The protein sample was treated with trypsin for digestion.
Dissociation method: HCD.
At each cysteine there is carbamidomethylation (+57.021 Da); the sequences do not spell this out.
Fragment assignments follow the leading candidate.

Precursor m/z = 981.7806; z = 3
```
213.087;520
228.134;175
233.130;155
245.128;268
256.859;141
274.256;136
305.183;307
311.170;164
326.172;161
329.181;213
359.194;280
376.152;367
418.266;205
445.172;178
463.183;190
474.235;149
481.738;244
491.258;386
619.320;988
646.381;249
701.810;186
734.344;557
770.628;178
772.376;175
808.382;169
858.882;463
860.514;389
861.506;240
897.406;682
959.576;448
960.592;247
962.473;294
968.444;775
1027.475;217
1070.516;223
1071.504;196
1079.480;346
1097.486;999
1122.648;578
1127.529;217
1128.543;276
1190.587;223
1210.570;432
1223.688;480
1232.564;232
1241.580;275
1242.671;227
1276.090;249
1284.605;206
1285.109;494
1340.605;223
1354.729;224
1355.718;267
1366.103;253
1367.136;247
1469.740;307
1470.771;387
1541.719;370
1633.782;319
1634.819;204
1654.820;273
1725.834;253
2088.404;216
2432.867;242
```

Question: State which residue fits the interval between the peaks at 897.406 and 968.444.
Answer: The separation is 71.038, consistent with alanine (A) at residue mass 71.037.

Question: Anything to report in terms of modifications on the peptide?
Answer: Modifications to report: none.

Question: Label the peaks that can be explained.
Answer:
* 491.258 = y5
* 619.320 = y6 +Q
* 734.344 = y7 +D
* 897.406 = y8 +Y
* 968.444 = y9 +A
* 1097.486 = y10 +E
* 1210.570 = y11 +L
* 1541.719 = y14 +TET
* 1725.834 = y16 +AL
* 1284.605 = y23++
* 213.087 = b2 +DP
* 376.152 = b3 +Y
* 463.183 = b4 +S
* 474.235 = y5-NH3
* 1079.480 = y10-H2O
* 1232.564 = y22-NH3++
* 1276.090 = y23-NH3++
* 445.172 = b4-H2O
* 858.882 = b15-NH3++
* 1285.109 = y23++ iso1

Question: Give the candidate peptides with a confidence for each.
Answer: DPYSDLENFHALTETLEAYDQGTSAR
How sure: 98%
Probable co-eluting peptide: IGGTYDMTYVTLDILSAK [z=2] - b3 228.134, y3 305.183, b4 329.181, y4 418.266, y6 646.381, y8 860.514, y9 959.576, y10 1122.648, y11 1223.688, y12 1354.729